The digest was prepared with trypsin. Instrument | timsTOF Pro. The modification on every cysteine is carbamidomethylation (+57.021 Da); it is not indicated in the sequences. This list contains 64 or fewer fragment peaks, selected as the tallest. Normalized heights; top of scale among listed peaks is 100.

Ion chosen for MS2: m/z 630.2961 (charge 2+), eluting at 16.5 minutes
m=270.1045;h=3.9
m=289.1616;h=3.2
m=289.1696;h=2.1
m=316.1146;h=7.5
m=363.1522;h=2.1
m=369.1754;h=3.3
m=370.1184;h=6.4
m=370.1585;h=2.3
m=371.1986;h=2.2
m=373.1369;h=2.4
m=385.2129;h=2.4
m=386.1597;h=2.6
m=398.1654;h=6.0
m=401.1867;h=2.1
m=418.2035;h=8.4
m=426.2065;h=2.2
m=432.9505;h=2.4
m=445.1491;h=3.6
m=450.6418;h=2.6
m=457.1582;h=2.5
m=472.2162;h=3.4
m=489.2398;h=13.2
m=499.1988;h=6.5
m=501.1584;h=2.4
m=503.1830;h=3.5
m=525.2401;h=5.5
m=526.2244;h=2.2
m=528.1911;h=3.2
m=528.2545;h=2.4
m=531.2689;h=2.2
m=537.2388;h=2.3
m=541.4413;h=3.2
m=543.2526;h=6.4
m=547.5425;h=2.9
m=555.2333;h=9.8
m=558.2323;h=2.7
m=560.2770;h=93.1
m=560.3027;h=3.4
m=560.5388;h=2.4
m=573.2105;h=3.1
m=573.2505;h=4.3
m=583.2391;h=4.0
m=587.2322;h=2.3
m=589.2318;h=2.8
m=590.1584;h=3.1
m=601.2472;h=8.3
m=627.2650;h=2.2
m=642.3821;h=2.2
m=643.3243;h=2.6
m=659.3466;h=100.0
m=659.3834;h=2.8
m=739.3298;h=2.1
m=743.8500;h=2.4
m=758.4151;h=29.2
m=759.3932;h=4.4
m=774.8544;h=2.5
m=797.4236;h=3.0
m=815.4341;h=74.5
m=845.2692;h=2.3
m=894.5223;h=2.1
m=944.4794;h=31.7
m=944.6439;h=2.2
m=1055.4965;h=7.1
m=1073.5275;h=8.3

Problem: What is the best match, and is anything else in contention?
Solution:
* GEEEGVVAAENR, probability 99%

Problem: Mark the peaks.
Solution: {"y6": 659.35, "y5": 560.28, "y8": 815.43, "y9": 944.48, "y7": 758.42, "y4": 489.24, "y3": 418.20, "y10": 1073.53, "b6": 601.25, "b3": 316.11, "y10-H2O": 1055.50, "y5-NH3": 543.25, "a6": 573.25, "b6-H2O": 583.24, "b4": 445.15, "y4-NH3": 472.22, "y2": 289.16, "y8-H2O": 797.42, "y10-H2O++": 528.25, "y7-NH3++": 371.20}

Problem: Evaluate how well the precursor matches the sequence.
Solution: m/z (calc) = 630.2968; error = -1.0 ppm.